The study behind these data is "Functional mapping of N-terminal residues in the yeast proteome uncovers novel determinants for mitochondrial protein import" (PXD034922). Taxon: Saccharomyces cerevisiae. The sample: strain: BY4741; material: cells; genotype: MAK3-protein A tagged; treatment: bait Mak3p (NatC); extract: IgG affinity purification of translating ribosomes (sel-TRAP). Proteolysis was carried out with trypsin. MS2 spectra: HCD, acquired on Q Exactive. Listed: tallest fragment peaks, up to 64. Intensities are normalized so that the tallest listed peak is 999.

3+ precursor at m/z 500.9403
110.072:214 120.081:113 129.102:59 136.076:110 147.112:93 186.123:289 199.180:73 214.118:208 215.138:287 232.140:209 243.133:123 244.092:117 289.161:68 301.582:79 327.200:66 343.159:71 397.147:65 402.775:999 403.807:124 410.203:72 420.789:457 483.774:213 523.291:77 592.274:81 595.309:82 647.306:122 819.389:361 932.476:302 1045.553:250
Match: IENVLISHDGLYK
Confidence in the match: 0.99
Calculated monoisotopic mass: 1499.7984 Da
Precursor error: +0.5 ppm
Protein: Actin-regulating kinase PRK1 (PRK1, P40494)
Position in protein: 161-173
Annotated peaks:
110.072 214 imm. H
120.081 113 n/a
129.102 59 y1-H2O
136.076 110 imm. Y
147.112 93 y1
186.123 289 n/a
199.180 73 n/a
214.118 208 n/a
215.138 287 a2
232.140 209 n/a
243.133 123 b2
244.092 117 n/a
289.161 68 n/a
301.582 79 n/a
327.200 66 NVL internal
343.159 71 ENV internal
397.147 65 SHDG internal
402.775 999 n/a
403.807 124 n/a
410.203 72 y7^2+
420.789 457 n/a
483.774 213 n/a
523.291 77 y9^2+
592.274 81 n/a
595.309 82 y5
647.306 122 n/a
819.389 361 y7
932.476 302 y8
1045.553 250 y9